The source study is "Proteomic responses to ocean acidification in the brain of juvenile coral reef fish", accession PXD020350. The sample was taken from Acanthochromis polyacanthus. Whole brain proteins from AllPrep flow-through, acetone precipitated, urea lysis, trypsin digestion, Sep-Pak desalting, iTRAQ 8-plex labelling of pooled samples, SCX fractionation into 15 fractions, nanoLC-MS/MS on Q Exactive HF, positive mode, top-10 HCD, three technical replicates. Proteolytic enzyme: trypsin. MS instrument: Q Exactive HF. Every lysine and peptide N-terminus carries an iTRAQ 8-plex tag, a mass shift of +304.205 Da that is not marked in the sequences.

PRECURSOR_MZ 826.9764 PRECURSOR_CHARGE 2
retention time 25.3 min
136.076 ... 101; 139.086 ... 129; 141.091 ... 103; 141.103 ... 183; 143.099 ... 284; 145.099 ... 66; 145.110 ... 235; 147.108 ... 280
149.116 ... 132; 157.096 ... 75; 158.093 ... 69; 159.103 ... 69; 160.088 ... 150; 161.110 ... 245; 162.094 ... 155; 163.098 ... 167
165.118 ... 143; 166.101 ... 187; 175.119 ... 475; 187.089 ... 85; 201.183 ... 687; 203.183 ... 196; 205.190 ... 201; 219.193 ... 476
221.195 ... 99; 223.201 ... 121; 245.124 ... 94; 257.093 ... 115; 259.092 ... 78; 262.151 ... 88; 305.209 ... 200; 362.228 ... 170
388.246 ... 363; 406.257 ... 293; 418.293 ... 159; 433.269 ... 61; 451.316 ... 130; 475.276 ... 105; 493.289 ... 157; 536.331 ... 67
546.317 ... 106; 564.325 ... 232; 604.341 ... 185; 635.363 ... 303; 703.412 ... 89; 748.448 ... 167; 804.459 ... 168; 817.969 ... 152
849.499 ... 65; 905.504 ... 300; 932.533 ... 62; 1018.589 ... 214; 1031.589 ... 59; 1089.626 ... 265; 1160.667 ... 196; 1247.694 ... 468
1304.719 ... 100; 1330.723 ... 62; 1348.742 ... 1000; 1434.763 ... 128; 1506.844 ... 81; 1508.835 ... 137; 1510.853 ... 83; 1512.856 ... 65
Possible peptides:
#1 TSAALTTVGTAISR - 0.99
Elemental formula: C63[13C]7H125N20[15N]O24
Precursor mass error: -1.8 ppm
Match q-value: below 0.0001
Observed mass: 1651.938 Da
Order not shown by the fragments: G9-I12
Explained peaks: 175.119 y1; 262.151 y2; 604.341 y6; 703.412 y7; 804.459 y8; 905.504 y9; 1018.589 y10; 1089.626 y11; 1160.667 y12; 1247.694 y13; 406.257 b1; 493.289 b2; 564.325 b3; 635.363 b4; 748.448 b5; 849.499 b6; 158.093 y1-NH3; 245.124 y2-NH3; 475.276 b2-H2O; 546.317 b3-H2O; 932.533 b7-H2O; 1031.589 b8-H2O; 536.331 a3; 817.969 prec-H2O++